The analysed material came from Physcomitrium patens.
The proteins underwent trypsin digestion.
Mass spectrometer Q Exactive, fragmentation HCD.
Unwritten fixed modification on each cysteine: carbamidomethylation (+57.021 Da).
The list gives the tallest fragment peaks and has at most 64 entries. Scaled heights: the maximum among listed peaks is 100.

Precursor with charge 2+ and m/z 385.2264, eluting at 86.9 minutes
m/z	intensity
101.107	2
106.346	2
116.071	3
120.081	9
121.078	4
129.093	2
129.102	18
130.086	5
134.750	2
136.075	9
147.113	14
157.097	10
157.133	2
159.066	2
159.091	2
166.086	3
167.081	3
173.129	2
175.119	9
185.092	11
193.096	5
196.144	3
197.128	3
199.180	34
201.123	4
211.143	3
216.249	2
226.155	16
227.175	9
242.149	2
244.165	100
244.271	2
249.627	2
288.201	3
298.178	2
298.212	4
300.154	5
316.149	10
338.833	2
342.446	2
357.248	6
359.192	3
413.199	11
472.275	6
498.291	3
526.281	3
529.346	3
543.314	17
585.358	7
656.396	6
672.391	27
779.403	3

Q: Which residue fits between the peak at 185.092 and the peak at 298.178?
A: The gap equals 113.086 and corresponds to leucine or isoleucine (L/I), which has a residue mass of 113.084.

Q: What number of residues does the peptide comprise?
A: Number of residues: 7.

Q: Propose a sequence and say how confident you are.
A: PSLDLPK
Assignment confidence: high
Lower-ranked matches: none

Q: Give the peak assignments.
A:
147.113,y1
244.165,y2
357.248,y3
472.275,y4
585.358,y5
672.391,y6
185.092,b2
298.178,b3
413.199,b4
526.281,b5
129.102,y1-H2O
130.086,y1-NH3
226.155,y2-H2O
167.081,b2-H2O
157.097,a2
498.291,a5
173.129,SL-CO internal
201.123,SL internal
211.143,LP internal
316.149,SLD internal
101.107,immonium K

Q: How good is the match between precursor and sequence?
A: Calculated m/z: 385.2264; error: +0.1 ppm.